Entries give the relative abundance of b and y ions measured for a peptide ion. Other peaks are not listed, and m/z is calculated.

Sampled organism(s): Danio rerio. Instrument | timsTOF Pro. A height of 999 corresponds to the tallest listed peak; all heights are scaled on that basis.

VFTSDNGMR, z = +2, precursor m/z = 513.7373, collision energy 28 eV
247.144 434 b2
306.159 222 y2
348.192 444 b3
363.181 222 y3
477.224 696 y4
592.251 383 y5
679.283 999 y6
780.331 131 y7
852.356 91 b8
927.399 101 y8

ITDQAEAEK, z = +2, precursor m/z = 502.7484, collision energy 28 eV
276.155 749 y2
330.166 524 b3
347.193 225 y3
458.225 575 b4
476.235 462 y4
529.262 562 b5
547.272 537 y5
658.304 999 b6
675.331 512 y6
790.358 762 y7
891.405 387 y8

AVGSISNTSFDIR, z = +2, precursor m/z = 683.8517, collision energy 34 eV
228.134 853 b3
288.203 999 y2
315.166 480 b4
403.230 826 y3
428.250 133 b5
515.282 506 b6
550.298 120 y4
629.325 613 b7
637.330 559 y5
738.378 280 y6
817.405 186 b9
852.421 613 y7
939.453 266 y8
1052.537 453 y9
1196.591 346 y11

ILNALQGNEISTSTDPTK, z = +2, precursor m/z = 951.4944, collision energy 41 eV
227.175 93 b2
341.218 396 b3
345.213 238 y3
412.255 999 b4
460.240 255 y4
525.340 426 b5
561.288 142 y5
648.320 216 y6
653.398 639 b6
710.420 166 b7
749.368 206 y7
824.462 95 b8
836.400 473 y8
949.484 367 y9
953.505 292 b9
1066.589 161 b10
1078.526 193 y10
1153.621 110 b11
1192.569 164 y11
1249.591 269 y12
1254.669 19 b12
1377.649 105 y13
1442.749 15 b14
1490.733 15 y14
1557.776 15 b15
1561.770 52 y15
1675.813 42 y16

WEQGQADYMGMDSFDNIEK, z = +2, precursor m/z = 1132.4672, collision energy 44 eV
276.155 471 y2
316.129 920 b2
389.239 449 y3
444.188 999 b3
501.209 449 b4
503.282 471 y4
618.309 281 y5
629.268 561 b5
700.305 314 b6
815.332 382 b7
852.410 393 y7
967.437 281 y8
978.395 236 b8
1098.477 449 y9
1155.499 393 y10
1286.539 483 y11
1297.498 112 b11
1499.557 281 b13

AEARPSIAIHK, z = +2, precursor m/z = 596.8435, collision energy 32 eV
201.087 3 b2
272.124 28 b3
284.172 290 y2
397.256 69 y3
428.225 166 b4
468.293 61 y4
525.278 7 b5
581.377 24 y5
612.310 56 b6
668.409 22 y6
725.394 137 b7
765.462 92 y7
796.431 440 b8
909.515 999 b9
921.563 8 y8
992.600 28 y9
1046.574 111 b10
1121.643 19 y10

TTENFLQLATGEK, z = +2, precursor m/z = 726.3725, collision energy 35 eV
332.145 477 b3
333.177 612 y3
434.225 585 y4
446.188 162 b4
505.262 342 y5
593.257 81 b5
618.346 171 y6
706.341 999 b6
746.404 459 y7
834.399 297 b7
859.488 441 y8
947.483 81 b8
1006.557 441 y9
1018.520 90 b9
1120.600 81 y10
1249.642 261 y11